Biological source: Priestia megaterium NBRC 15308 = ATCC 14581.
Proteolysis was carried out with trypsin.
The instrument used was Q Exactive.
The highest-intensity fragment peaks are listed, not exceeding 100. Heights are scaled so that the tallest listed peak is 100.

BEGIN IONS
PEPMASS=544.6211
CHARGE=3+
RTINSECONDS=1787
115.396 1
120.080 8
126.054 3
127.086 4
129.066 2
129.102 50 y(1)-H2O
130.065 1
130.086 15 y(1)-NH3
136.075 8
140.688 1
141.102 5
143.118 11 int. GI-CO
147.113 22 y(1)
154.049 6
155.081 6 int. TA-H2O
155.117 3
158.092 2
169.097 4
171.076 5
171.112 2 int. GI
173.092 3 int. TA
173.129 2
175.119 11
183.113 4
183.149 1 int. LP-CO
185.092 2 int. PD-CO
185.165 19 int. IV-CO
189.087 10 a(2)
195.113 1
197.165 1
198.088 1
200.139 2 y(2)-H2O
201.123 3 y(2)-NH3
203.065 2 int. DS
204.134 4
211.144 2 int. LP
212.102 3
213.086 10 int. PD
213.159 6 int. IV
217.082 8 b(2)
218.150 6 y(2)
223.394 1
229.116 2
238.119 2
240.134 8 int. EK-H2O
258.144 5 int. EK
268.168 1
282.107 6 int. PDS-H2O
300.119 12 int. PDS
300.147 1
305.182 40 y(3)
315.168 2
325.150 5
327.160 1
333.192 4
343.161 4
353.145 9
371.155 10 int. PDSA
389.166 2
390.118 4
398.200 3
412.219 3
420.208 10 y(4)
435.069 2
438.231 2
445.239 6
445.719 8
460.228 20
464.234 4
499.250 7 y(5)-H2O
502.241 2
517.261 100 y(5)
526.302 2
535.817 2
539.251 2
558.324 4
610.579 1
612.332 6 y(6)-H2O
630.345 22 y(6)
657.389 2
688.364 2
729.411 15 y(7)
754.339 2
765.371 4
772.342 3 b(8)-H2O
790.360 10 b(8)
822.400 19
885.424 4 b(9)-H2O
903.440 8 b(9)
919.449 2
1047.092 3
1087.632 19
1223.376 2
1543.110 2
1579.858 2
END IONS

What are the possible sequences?
* SEEKTASGIVLPDSAK, probability 99%

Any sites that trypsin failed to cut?
Uncut after K4; total 1.

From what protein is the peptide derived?
Co-chaperonin GroES (groS, A0A0B6AN56), residues 16 to 31.